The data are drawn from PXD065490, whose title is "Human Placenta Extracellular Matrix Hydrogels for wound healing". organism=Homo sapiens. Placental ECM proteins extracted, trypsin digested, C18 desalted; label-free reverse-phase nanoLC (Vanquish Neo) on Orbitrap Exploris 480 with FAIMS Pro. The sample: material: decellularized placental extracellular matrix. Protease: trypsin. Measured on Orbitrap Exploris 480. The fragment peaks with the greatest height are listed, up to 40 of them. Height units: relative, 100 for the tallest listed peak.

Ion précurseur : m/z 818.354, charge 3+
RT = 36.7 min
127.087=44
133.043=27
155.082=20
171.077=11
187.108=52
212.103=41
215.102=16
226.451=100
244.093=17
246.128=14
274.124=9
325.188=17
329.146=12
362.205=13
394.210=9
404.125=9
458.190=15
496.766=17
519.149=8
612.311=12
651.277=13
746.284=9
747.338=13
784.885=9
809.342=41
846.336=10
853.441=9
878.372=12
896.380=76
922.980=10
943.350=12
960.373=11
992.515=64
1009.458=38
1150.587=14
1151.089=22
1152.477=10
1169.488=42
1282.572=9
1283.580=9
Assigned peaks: y(3) at 362.21; y(4)^2 at 246.13; y(5) at 651.28; y(7) at 809.34; y(8) at 896.38; y(9) at 1009.46; y(10) at 1169.49; y(11) at 1282.57; y(13)^2 at 747.34; b(2) at 215.10; b(3) at 329.15; b(4) at 458.19; b(7) at 846.34; b(8) at 960.37; y(8)-H2O at 878.37; y(10)-NH3 at 1152.48; b(8)-NH3 at 943.35; a(2) at 187.11; NP internal at 212.10; NE internal at 244.09; IC(+57.02) internal at 274.12; LNP internal at 325.19; NEC(+57.02) internal at 404.13; NEC(+57.02)D internal at 519.15; immonium C(cam) at 133.04; y(11) 13C at 1283.58
Proposed peptides:
- DVNEC(+57.02)DLNPNIC(+57.02)LSGTC(+57.02)ENTK (99%)
Calculated mass: 2452.0305 Da; Explained intensity: 61%; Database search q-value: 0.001; Protein match: Fibrillin-1 (FBN1, P35555); Position in protein: 1280-1300; Taxon: Homo sapiens; Termini: one end was not made by the enzyme